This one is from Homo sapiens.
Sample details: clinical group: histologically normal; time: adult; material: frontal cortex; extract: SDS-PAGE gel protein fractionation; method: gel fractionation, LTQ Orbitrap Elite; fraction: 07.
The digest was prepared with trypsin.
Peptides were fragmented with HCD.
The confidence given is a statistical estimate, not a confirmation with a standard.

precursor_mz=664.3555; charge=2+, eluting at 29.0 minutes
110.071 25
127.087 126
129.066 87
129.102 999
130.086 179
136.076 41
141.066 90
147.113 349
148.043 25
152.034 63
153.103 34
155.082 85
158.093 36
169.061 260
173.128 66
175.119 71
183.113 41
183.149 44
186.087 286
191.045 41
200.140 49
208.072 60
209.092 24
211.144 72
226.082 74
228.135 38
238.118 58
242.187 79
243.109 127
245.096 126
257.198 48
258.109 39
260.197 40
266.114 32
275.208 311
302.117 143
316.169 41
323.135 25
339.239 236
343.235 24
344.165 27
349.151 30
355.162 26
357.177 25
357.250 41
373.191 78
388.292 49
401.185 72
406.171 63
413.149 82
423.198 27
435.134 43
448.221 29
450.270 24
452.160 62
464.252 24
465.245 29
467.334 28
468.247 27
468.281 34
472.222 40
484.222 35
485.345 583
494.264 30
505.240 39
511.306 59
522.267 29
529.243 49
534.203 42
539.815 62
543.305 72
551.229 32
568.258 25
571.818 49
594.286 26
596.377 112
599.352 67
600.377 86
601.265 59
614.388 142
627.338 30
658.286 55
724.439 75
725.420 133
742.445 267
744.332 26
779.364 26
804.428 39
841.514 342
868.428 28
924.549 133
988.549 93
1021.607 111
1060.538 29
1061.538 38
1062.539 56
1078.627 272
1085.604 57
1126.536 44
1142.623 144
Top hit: GQGPM[+15.9949]VQEPLKK
Posterior probability: 99%
Modified residues: oxidation on M5; Molecular formula: C57H98N16O18S; Calculated monoisotopic mass: 1326.6966 Da; Precursor error: -0.1 ppm; Share of listed intensity explained: 77%; Cleavages seen: 10 of 11; Taxon: Homo sapiens; Observed mass: 1326.696 Da
Assigned peaks:
ion	m/z
y1	147.113
y2	275.208
y3	388.292
y4	485.345
y5	614.388
y6	742.445
y7	841.514
y8	988.549
y9	1085.604
y9^2	543.305
y10	1142.623
y10^2	571.818
b2	186.087
b3	243.109
y1-H2O	129.102
y1-NH3	130.086
y2-H2O	257.198
y4-H2O	467.334
y5-H2O	596.377
y6-H2O	724.439
y6-NH3	725.420
y8-CH4SO	924.549
y9-CH4SO	1021.607
y9-CH4SO^2	511.306
y10-CH4SO	1078.627
y10-CH4SO^2	539.815
y11-NH3^2	627.338
b2-NH3	169.061
b3-NH3	226.082
b4-NH3	323.135
b5-CH4SO	423.198
b6-CH4SO	522.267
b6-H2O	568.258
b8-CH4SO	779.364
a2	158.093
GP-CO internal	127.087
GP internal	155.082
PL-CO internal	183.149
VQ-CO internal	200.140
PL internal	211.144
VQ internal	228.135
LK internal	242.187
PM[+15.9949] internal	245.096
QE internal	258.109
GPM[+15.9949] internal	302.117
PLK internal	339.239
PM[+15.9949]V internal	344.165
QEP internal	355.162
VQE internal	357.177
GPM[+15.9949]V internal	401.185
QEPL internal	468.247
EPLK internal	468.281
PM[+15.9949]VQ internal	472.222
PM[+15.9949]VQE internal	601.265